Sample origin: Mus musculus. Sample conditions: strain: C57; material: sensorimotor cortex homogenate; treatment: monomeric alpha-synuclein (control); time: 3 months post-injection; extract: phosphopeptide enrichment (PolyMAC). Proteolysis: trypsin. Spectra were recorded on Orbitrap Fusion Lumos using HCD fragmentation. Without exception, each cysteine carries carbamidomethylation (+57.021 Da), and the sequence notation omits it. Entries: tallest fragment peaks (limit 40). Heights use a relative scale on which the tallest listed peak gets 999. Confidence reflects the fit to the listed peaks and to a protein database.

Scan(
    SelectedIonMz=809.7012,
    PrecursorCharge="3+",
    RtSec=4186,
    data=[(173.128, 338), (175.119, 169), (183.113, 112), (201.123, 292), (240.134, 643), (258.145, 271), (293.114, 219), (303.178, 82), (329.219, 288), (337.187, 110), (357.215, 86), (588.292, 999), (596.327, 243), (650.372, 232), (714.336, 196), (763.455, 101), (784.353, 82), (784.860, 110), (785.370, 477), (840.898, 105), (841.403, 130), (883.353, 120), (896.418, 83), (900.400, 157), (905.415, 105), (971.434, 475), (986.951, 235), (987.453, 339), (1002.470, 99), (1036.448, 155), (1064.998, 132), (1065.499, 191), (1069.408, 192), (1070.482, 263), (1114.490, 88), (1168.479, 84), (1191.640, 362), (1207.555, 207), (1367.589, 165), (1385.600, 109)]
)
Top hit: VTGVYELSLCHVADAGS[Phospho]PGMQR (prob. 99%)
PTMs: phosphorylation on S17; Chemical formula: C99H160N29O36PS2; Calculated monoisotopic mass: 2426.0760 Da; Error: +2.4 ppm; Share of listed intensity explained: 79%; Backbone bonds with an ion: 9 of 21; Source protein: Kinesin-like protein KIF1A (Kif1a, P33173); Position in protein: 1326-1347; Taxon: Mus musculus; Order taken from the database: V1-T2, Y5-H11, A13-D14, A15-S17, P18-M20
Peak annotations:
175.119	y1
303.178	y2
588.292	y5
883.353	y8
1069.408	y10
1168.479	y11
201.123	b2
258.145	b3
357.215	b4
714.336	y7-H3PO4
785.370	y8-H3PO4
900.400	y9-H3PO4
971.434	y10-H3PO4
1207.555	y12-H3PO4
1367.589	y13-H3PO4
784.353	y15-H3PO4 2+
840.898	y16-H3PO4 2+
905.415	y17-H3PO4 2+
986.951	y18-H3PO4 2+
1064.998	y20-H3PO4 2+
183.113	b2-H2O
240.134	b3-H2O
173.128	a2
329.219	a4
293.114	internal YE
784.860	y15-H3PO4 2+ isotope
841.403	y16-H3PO4 2+ isotope
987.453	y18-H3PO4 2+ isotope
1065.499	y20-H3PO4 2+ isotope